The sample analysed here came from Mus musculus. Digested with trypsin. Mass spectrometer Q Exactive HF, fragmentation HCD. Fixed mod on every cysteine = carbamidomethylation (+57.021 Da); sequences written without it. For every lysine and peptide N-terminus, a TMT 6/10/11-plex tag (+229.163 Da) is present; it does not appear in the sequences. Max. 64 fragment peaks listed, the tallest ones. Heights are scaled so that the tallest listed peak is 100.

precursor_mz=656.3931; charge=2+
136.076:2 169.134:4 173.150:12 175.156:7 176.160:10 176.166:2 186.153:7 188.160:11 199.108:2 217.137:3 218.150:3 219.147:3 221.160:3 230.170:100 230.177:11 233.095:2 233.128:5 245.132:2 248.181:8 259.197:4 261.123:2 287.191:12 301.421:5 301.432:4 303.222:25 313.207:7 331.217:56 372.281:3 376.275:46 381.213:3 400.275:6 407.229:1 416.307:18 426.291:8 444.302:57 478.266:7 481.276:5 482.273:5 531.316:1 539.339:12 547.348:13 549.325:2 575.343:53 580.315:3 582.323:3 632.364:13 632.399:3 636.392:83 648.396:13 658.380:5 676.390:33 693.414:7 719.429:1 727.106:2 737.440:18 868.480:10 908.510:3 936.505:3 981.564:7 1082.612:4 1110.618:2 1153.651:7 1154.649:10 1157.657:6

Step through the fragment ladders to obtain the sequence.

At charge 2+, a precursor m/z of 656.3931 gives a neutral mass of 1310.772 Da.

Here is the y series, read from the C-terminus and starting from water plus a proton (19.018):
y1 376.275: +357.257 = K(+229.16)
y2 539.339: +163.064 = Y
y3 636.392: +97.053 = P
y4 737.440: +101.048 = T
y5 868.480: +131.040 = M
y6 981.564: +113.084 = L/I
Taking the last y ion from MH+ leaves 330.21 = T with the terminal +229.16

b series from the N-terminal end, starting value H+ (1.007):
b1 331.217: +330.210 = T with the terminal +229.16
b2 444.302: +113.085 = L/I
b3 575.343: +131.041 = M
b4 676.390: +101.047 = T
b6 936.505: +260.115 = possibly L/I + M(+15.99), or P + Y (order not shown)
MH+ minus water minus the last b ion: 357.26 = K(+229.16)

TLMTPYK, calculated mass 1310.767 Da, is the peptide that was matched. Note that the steps do not separate L from I.

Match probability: 0.99
Fragment ions:
376.275,y1
539.339,y2
636.392,y3
737.440,y4
868.480,y5
981.564,y6
331.217,b1
444.302,b2
575.343,b3
676.390,b4
936.505,b6
719.429,y4-H2O
426.291,b2-H2O
658.380,b4-H2O
303.222,a1
416.307,a2
547.348,a3
648.396,a4
908.510,a6
199.108,int(TP)
217.137,int(LM-CO)
233.095,int(MT)
233.128,int(PY-CO)
245.132,int(LM)
261.123,int(PY)
136.076,imm Y
230.170,whole tag